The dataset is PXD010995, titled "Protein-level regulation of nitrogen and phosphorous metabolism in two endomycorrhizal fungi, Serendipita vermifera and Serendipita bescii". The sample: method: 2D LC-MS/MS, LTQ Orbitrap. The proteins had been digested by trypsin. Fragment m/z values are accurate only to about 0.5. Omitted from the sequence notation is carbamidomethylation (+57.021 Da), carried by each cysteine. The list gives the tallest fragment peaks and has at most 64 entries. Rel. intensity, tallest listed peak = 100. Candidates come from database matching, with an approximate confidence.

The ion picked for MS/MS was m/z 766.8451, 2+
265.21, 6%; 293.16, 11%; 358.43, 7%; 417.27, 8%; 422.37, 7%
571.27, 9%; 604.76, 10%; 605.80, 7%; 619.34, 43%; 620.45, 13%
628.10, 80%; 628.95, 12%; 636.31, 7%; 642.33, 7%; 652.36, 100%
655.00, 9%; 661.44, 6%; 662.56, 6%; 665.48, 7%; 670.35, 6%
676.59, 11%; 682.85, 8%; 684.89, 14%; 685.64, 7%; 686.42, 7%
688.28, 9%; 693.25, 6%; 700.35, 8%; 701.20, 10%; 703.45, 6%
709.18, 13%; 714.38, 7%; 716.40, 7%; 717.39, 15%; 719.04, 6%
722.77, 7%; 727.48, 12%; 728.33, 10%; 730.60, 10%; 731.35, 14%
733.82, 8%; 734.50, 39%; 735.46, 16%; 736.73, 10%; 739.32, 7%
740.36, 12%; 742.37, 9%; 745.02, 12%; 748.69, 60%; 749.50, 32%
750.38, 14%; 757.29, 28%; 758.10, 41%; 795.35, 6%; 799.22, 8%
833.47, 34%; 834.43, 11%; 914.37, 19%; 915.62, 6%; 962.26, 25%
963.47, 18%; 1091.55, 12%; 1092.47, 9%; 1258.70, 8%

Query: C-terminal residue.
K (lysine).

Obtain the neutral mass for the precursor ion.
1531.676 Da, calculated as (m/z − 1.00728) × 2.

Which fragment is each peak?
{"y4": 417.27, "b4": 571.27, "y6": 619.34, "y6 13C": 620.45, "y11++": 628.10, "b5": 700.35, "y7-H2O": 716.40, "y7-NH3": 717.39, "y7": 734.50, "y7 13C": 735.46, "parent-H2O++": 758.10, "b6": 799.22, "y8": 833.47, "y8 13C": 834.43, "b7": 914.37, "y10": 1091.55, "y10 13C": 1092.47}

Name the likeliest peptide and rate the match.
YDYEEVDSDAAKK
Probability correct: 99%

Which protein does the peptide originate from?
phosphoglucomutase (alpha-D-glucose-1,6-bisphosphate-dependent) (M408DRAFT_21063, A0A0C3BK44), residues 423 to 435.

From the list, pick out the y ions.
y4, y6, y7, y8, y10 and y11.

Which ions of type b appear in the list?
b4, b5, b6 and b7.

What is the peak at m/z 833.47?
The peak at m/z 833.47 belongs to y8, i.e. the last 8 residues (VDSDAAKK), charge 1+.